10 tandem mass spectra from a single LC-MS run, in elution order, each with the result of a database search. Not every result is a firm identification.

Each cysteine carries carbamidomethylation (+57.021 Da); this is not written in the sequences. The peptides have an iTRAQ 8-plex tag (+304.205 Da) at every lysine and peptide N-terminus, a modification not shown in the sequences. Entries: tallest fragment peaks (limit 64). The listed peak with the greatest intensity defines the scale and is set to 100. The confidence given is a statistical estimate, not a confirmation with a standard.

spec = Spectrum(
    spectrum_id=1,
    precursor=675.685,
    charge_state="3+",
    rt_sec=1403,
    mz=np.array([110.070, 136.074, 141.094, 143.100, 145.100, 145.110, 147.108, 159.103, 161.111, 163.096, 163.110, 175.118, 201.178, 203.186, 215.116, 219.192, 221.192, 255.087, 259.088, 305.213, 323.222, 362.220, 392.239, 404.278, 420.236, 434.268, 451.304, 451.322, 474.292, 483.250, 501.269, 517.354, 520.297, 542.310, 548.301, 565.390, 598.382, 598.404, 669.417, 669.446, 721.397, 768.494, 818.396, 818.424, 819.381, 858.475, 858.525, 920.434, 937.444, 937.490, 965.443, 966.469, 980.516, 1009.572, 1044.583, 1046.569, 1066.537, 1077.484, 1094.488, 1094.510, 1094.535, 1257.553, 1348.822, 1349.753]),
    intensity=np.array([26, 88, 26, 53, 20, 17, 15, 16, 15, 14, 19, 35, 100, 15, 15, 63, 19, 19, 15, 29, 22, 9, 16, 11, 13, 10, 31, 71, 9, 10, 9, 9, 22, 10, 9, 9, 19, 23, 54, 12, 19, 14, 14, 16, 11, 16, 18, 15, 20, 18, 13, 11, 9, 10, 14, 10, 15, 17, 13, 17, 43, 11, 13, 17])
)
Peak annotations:
imm. Y: 136.074
y1: 451.322
y3: 669.417
whole tag: 305.213
b2: 520.297
y2: 598.382
b7-NH3: 1077.484
b7: 1094.510
b1: 392.239
y4: 768.494
b5: 818.396
b6: 965.443
b8: 1257.553
Suggested sequence: SQSD[Dehydrated]NFEYVAFK
Reliability: possible, 55%
Next best: SQS[Dehydrated]DNFEYVAFK (unlikely, 35%)
The peaks do not settle the modification site.
Measured neutral mass: 2024.033 Da

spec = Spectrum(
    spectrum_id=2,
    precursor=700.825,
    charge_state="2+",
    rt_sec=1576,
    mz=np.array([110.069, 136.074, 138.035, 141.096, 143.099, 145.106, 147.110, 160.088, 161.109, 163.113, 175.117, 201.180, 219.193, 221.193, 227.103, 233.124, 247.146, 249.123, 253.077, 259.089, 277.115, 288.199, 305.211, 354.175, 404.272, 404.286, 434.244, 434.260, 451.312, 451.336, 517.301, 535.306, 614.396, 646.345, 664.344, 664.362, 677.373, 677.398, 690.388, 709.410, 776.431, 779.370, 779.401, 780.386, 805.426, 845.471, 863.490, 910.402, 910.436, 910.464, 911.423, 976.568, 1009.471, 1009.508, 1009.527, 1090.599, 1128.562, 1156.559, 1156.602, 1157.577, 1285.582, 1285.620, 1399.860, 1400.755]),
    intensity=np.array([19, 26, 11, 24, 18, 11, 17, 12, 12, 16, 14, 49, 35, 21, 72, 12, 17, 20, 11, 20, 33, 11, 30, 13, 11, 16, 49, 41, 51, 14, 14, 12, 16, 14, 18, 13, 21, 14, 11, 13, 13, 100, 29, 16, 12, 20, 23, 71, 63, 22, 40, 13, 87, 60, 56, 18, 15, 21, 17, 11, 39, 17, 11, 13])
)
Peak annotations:
b4: 779.370
b6: 1009.471
y2-H2O: 227.103
b5: 910.402
b1: 434.260
b8: 1285.582
whole tag: 305.211
b7: 1156.559
b3: 664.344
b3-H2O: 646.345
b2-H2O: 517.301
b2: 535.306
Suggested sequence: ETEN[Deamidated]MVFEP
Reliability: confident, 99%
Mods: deamidation on N4
Elemental formula: C54[13C]7H93N12[15N]O22S
From protein: Cysteine synthase (Ahy_A09g044323, A0A445BK32)
Organism: Arachis hypogaea
Measured neutral mass: 1399.635 Da

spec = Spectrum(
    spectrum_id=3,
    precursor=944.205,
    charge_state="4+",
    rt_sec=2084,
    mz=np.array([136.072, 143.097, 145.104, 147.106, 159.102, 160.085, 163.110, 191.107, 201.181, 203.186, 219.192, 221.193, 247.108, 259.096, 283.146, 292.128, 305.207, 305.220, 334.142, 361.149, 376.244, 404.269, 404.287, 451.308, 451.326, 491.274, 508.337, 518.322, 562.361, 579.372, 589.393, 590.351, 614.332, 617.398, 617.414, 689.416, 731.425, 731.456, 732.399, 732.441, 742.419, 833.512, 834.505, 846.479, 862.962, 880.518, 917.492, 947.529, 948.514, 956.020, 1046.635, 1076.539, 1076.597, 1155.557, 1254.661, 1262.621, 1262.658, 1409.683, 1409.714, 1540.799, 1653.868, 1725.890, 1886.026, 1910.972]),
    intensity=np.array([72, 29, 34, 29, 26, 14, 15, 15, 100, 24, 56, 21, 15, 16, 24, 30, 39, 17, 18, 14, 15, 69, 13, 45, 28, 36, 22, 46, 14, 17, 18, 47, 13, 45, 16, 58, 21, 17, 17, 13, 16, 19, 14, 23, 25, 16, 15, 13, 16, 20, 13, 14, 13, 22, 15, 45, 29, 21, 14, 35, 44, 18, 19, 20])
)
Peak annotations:
b2: 518.322
b3: 617.398
b9: 1262.621
y12: 1653.868
y11: 1540.799
y1: 451.326
y13^2+: 862.962
b5: 846.479
y2: 508.337
b4: 731.425
b10: 1409.683
y15^2+: 956.020
y5: 833.512
int GEF: 334.142
a3: 589.393
b7: 1076.539
y7: 1046.635
b1: 404.287
Suggested sequence: VNVNN[Deamidated]TEGEFYQYSVALSYEDGRPVEGK
Reliability: probable, 90%
Next best: VNVN[Deamidated]NTEGEFYQYSVALSYEDGRPVEGK (unlikely, 10%)
The peaks do not settle the modification site.
Mods: deamidation on N5
Elemental formula: C153[13C]14H253N41[15N]2O56
From protein: Protein argonaute (Ahy_A07g031552, A0A445C479)
Organism: Arachis hypogaea
Measured neutral mass: 3772.791 Da

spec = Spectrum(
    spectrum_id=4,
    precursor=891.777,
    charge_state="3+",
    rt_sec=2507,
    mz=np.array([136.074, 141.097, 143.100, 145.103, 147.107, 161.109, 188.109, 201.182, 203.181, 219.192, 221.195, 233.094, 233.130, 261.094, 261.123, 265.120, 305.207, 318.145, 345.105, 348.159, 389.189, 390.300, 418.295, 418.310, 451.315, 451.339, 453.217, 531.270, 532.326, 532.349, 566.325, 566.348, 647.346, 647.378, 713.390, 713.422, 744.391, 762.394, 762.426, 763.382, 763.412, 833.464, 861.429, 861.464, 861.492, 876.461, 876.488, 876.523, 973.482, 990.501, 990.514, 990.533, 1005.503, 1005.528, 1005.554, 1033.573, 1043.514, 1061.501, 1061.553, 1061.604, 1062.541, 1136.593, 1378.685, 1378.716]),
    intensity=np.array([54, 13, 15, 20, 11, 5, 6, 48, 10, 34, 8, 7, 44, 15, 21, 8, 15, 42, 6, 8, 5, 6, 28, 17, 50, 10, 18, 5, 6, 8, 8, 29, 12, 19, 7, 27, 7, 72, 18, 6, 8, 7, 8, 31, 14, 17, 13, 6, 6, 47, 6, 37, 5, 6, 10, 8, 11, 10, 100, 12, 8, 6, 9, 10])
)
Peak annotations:
b7: 1061.553
b4: 762.394
imm. Y: 136.074
y1: 451.315
b6: 990.501
int PY-CO: 233.130
b5: 861.464
y2: 566.348
b1: 418.295
int PY: 261.123
b3: 647.378
b7-H2O: 1043.514
b2: 532.349
int PYS: 348.159
b4-H2O: 744.391
a5: 833.464
int NN[Deamidated]D: 345.105
a1: 390.300
b6-NH3: 973.482
Suggested sequence: INN[Deamidated]DVEAPYSYMEYLDK
Reliability: probable, 85%
Next best: IN[Deamidated]NDVEAPYSYMEYLDK (unlikely, 10%)
The peaks do not settle the modification site.
Mods: deamidation on N3
Elemental formula: C106[13C]14H181N25[15N]2O39S
From protein: Bet v I/Major latex protein domain-containing protein (Ahy_A08g040419, A0A445BZV0)
Organism: Arachis hypogaea
Measured neutral mass: 2672.309 Da

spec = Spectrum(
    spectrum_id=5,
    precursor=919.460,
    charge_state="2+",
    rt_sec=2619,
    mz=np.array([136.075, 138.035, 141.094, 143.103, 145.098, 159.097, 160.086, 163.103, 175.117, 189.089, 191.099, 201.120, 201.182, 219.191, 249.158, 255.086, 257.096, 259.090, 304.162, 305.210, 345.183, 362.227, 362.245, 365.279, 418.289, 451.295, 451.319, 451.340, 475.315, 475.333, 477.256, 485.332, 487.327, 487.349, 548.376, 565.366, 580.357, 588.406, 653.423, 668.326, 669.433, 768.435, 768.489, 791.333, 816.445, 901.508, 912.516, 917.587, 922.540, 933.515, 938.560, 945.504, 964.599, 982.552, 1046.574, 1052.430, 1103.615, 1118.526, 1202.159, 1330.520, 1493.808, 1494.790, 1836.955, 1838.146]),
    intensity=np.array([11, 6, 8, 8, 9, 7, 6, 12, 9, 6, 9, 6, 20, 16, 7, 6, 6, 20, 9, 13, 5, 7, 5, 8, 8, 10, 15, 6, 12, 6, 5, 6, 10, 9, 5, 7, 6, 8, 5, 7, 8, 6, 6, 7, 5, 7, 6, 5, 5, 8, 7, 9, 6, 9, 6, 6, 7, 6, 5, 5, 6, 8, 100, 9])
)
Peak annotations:
whole tag: 305.210
b2: 475.315
y1: 175.117
y2: 304.162
b3: 588.406
b1: 362.227
Suggested sequence: GILMWEEIEEQ[Deamidated]R
Reliability: unlikely, 25%
Next best: GARTGRGSEEATGER (unlikely, 15%); GILMWEEIEEQR picked at isotope +1 (unlikely, 10%)
Measured neutral mass: 1836.905 Da

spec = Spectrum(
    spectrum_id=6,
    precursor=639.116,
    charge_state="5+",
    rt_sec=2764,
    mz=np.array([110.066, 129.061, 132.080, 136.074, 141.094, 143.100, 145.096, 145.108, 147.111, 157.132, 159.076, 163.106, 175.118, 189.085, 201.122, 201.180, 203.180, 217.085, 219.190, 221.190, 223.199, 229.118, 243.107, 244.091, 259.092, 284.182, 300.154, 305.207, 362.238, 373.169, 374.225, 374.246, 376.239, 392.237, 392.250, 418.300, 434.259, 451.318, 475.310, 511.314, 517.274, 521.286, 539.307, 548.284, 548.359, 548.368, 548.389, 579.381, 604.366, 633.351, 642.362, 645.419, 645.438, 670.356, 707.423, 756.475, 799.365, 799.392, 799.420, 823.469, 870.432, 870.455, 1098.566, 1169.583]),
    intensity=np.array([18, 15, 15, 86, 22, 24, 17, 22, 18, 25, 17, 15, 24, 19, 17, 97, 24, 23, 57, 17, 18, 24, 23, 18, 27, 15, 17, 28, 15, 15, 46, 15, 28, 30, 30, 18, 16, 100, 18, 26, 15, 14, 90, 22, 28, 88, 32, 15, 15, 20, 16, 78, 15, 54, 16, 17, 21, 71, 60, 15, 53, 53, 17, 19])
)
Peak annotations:
y1: 451.318
b2: 539.307
y2: 548.368
imm. Y: 136.074
y3: 645.419
b4: 799.392
b3: 670.356
b5: 870.432
b1: 392.250
a2: 511.314
b8: 1169.583
int AID: 300.154
b7: 1098.566
a3: 642.362
Suggested sequence: SFMEAIDAIDN[Deamidated]GINQYDTDQPPK
Reliability: possible, 45%
Next best: SFMEAIDAIDNGINQYDTDQPPK picked at isotope +1 (unlikely, 30%); SFMEAIDAIDNGIN[Deamidated]QYDTDQPPK (unlikely, 10%)
Either deamidation, or the instrument picked a heavier isotope.
Measured neutral mass: 3190.544 Da

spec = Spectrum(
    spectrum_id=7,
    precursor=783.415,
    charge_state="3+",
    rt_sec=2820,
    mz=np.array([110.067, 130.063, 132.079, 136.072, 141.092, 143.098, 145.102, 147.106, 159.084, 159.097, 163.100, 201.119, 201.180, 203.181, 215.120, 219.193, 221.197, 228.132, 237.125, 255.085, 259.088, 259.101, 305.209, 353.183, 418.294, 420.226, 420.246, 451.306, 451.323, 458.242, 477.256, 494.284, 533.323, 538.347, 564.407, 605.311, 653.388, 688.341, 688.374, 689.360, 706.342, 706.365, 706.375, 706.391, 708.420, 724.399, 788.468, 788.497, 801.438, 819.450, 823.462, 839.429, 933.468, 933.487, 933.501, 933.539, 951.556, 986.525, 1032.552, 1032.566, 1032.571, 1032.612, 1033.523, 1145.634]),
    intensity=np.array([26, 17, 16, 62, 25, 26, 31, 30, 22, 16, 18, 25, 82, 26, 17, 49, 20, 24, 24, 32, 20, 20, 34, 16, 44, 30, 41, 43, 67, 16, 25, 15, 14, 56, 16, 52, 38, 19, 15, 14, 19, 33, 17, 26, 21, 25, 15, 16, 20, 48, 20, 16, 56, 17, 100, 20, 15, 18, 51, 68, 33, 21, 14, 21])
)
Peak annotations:
b6: 933.501
b7: 1032.566
y1: 451.323
y2: 538.347
b3: 605.311
b5: 819.450
b1: 420.246
y3: 653.388
b4: 706.365
y5^2+: 420.226
y4-H2O: 706.391
b2: 477.256
b8: 1145.634
b5-H2O: 801.438
y5: 839.429
Suggested sequence: DGQTLNVLVTYDAN[Deamidated]SK picked at isotope +1
Reliability: probable, 90%
Mods: deamidation on N14
Elemental formula: C88[13C]14H167N25[15N]2O35
Measured neutral mass: 2347.223 Da (M+1 peak)

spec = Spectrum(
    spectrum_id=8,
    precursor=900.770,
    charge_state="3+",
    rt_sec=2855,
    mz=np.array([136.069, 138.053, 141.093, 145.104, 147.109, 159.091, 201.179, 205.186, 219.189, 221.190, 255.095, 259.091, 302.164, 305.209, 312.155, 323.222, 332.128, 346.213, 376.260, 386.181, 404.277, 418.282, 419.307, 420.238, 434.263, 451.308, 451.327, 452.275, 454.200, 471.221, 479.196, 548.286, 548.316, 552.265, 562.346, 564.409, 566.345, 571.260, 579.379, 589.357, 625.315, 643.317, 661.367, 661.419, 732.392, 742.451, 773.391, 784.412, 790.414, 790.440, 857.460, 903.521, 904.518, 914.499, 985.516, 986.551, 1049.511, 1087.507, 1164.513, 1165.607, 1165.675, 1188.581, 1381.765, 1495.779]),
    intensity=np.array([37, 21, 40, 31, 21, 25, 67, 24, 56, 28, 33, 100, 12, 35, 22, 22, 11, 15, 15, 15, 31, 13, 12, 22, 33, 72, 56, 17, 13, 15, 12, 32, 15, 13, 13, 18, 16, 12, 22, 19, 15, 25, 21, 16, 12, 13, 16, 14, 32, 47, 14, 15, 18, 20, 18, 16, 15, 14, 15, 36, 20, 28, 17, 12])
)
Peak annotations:
b7: 1165.607
b1: 434.263
b4: 790.414
y7: 1188.581
y4-H2O^2+: 420.238
y2: 579.379
b4-NH3: 773.391
b5: 903.521
y4: 857.460
y6: 1087.507
y2-NH3: 562.346
y3: 742.451
b10-NH3: 1495.779
Suggested sequence: Q[Deamidated]NLEIFDFSLTN[Deamidated]DDYQK
Reliability: likely, 80%
Next best: QN[Deamidated]LEIFDFSLTN[Deamidated]DDYQK (unlikely, 15%)
The peaks do not settle the modification site.
Measured neutral mass: 2699.288 Da

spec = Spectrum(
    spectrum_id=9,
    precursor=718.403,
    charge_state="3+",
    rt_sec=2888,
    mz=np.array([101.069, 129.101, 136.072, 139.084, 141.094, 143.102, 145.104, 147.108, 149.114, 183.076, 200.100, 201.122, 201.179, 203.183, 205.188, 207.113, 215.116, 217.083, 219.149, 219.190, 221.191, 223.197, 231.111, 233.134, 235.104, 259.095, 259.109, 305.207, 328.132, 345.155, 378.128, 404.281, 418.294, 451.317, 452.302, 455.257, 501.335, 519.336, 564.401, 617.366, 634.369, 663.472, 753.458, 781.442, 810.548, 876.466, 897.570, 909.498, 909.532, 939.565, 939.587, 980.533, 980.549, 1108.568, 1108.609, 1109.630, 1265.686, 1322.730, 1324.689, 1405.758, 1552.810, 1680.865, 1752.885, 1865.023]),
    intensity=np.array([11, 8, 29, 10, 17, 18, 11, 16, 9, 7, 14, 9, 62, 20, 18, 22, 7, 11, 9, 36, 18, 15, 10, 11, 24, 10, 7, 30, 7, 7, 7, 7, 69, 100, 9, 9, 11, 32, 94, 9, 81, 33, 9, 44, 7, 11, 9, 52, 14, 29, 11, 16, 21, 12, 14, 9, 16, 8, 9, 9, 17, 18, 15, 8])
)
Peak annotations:
y1: 451.317
y2: 564.401
b3: 634.369
b1: 418.294
b5: 909.498
b4: 781.442
y3: 663.472
b2: 519.336
b6: 980.533
b7: 1108.609
b2-H2O: 501.335
int TN[Deamidated]: 217.083
b9-H2O: 1324.689
y5: 897.570
y4: 810.548
Suggested sequence: LTN[Deamidated]FQAQFSFVIK picked at isotope +1
Reliability: probable, 90%
Mods: deamidation on N3
Elemental formula: C88[13C]14H158N22[15N]2O26
Measured neutral mass: 2152.187 Da (M+1 peak)

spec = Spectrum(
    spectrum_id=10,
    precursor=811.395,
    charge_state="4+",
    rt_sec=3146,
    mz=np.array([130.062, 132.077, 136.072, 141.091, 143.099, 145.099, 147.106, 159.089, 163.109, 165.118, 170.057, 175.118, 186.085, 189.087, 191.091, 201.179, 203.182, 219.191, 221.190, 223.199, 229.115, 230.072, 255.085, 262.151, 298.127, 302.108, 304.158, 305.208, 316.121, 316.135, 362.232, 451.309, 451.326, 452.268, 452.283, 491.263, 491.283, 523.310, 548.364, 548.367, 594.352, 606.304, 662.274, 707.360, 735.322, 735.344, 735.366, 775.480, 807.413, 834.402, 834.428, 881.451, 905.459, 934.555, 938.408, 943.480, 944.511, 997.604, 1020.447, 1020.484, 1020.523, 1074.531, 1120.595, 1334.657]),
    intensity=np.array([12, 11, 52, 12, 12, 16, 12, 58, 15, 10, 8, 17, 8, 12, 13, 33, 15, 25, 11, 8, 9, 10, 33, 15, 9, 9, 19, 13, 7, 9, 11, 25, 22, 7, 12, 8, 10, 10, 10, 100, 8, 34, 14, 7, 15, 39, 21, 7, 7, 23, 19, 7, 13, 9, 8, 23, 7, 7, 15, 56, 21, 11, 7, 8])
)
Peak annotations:
y2: 548.367
b7: 1020.484
b4: 735.344
b3: 606.304
b5: 834.402
y1: 451.326
b6: 905.459
b1: 362.232
b2: 491.283
Suggested sequence: GEDEVADWQGQEWELYLDNLPK
Reliability: probable, 90%
Mods: only the fixed ones
Elemental formula: C132[13C]14H216N34[15N]2O47
Measured neutral mass: 3241.551 Da
Cleavage: one end was not made by the enzyme

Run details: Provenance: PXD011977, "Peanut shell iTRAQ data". The biological source of the sample is Arachis hypogaea. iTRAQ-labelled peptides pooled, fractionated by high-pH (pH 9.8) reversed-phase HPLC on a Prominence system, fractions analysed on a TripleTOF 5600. Experimental condition: run type: fraction series; material: shell; extract: high-pH reversed-phase peptide fraction; itraq channels: mixed treatment conditions. Digestion protease: trypsin. The mass spectrometer used for acquisition was TripleTOF 5600.